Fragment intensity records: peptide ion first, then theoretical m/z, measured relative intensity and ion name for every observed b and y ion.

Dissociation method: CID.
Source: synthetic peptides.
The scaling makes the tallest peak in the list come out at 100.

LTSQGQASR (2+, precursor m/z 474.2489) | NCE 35
- 175.119=14 "y1"
- 215.139=26 "b2"
- 231.127=1 "y4^2+"
- 259.638=2 "y5^2+"
- 262.151=13 "y2"
- 302.171=2 "b3"
- 323.667=2 "y6^2+"
- 333.188=23 "y3"
- 367.183=30 "y7^2+"
- 417.707=27 "y8^2+"
- 430.230=35 "b4"
- 461.247=91 "y4"
- 518.268=46 "y5"
- 615.310=16 "b6"
- 646.327=13 "y6"
- 686.347=3 "b7"
- 733.359=100 "y7"
- 773.379=2 "b8"
- 834.406=5 "y8"

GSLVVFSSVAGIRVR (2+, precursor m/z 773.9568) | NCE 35
- 258.145=2 "b3"
- 274.187=4 "y2"
- 357.213=7 "b4"
- 429.269=1 "y8^2+"
- 430.288=8 "y3"
- 456.282=5 "b5"
- 543.373=2 "y4"
- 546.320=7 "y10^2+"
- 595.854=10 "y11^2+"
- 600.394=7 "y5"
- 603.350=3 "b6"
- 637.367=1 "b13^2+"
- 645.388=9 "y12^2+"
- 671.431=8 "y6"
- 690.382=1 "b7"
- 745.446=100 "y14^2+"
- 777.414=1 "b8"
- 857.532=7 "y8"
- 876.483=2 "b9"
- 944.564=11 "y9"
- 947.520=2 "b10"
- 1004.541=1 "b11"
- 1091.632=13 "y10"
- 1117.625=2 "b12"
- 1190.700=7 "y11"
- 1273.726=7 "b13"
- 1289.769=1 "y12"
- 1372.795=12 "b14"
- 1489.885=1 "y14"

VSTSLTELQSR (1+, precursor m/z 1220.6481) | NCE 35
- 390.210=6 "y3"
- 488.271=1 "b5"
- 503.294=100 "y4"
- 589.319=4 "b6"
- 632.336=12 "y5"
- 718.362=10 "b7"
- 733.384=14 "y6"
- 831.446=11 "b8"
- 846.468=19 "y7"
- 933.500=25 "y8"
- 959.504=10 "b9"
- 1034.548=26 "y9"
- 1046.536=12 "b10"
- 1121.580=3 "y10"

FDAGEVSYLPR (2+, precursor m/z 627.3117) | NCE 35
- 263.103=16 "b2"
- 272.172=47 "y2"
- 318.179=1 "y5^2+"
- 334.140=12 "b3"
- 367.713=1 "y6^2+"
- 385.256=40 "y3"
- 391.161=4 "b4"
- 432.235=1 "y7^2+"
- 460.745=1 "y8^2+"
- 496.264=11 "y9^2+"
- 520.204=37 "b5"
- 548.319=32 "y4"
- 553.777=2 "y10^2+"
- 619.272=47 "b6"
- 635.351=100 "y5"
- 706.304=12 "b7"
- 734.420=79 "y6"
- 863.462=12 "y7"
- 869.368=17 "b8"
- 920.484=26 "y8"
- 982.452=33 "b9"
- 991.521=28 "y9"
- 1079.504=2 "b10"
- 1106.548=3 "y10"

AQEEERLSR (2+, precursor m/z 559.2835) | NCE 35
- 175.119=43 "y1"
- 200.103=11 "b2"
- 262.151=11 "y2"
- 266.172=4 "y4^2+"
- 329.146=36 "b3"
- 330.693=100 "y5^2+"
- 375.235=24 "y3"
- 395.214=27 "y6^2+"
- 472.228=4 "b8^2+"
- 523.765=12 "y8^2+"
- 531.336=52 "y4"
- 587.231=13 "b5"
- 660.379=8 "y5"
- 743.332=8 "b6"
- 789.421=7 "y6"
- 856.416=13 "b7"
- 918.464=3 "y7"
- 943.448=59 "b8"
- 1046.522=1 "y8"

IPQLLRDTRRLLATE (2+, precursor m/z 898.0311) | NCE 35
- 320.145=1 "y3"
- 339.203=2 "b3"
- 418.753=1 "b7^2+"
- 433.229=1 "y4"
- 452.287=2 "b4"
- 469.277=1 "b8^2+"
- 480.285=1 "y8^2+"
- 546.313=1 "y5"
- 547.327=1 "b9^2+"
- 565.371=2 "b5"
- 615.849=1 "y10^2+"
- 625.378=5 "b10^2+"
- 672.391=1 "y11^2+"
- 681.920=2 "b11^2+"
- 702.414=15 "y6"
- 721.472=17 "b6"
- 738.462=22 "b12^2+"
- 773.981=16 "b13^2+"
- 792.963=5 "y13^2+"
- 824.504=100 "b14^2+"
- 836.499=57 "b7"
- 841.489=3 "y14^2+"
- 858.516=51 "y7"
- 937.547=2 "b8"
- 959.563=33 "y8"
- 1074.590=11 "y9"
- 1093.648=6 "b9"
- 1230.691=1 "y10"
- 1249.749=1 "b10"
- 1343.775=1 "y11"
- 1362.833=1 "b11"
- 1456.859=1 "y12"
- 1584.918=1 "y13"
- 1648.002=1 "b14"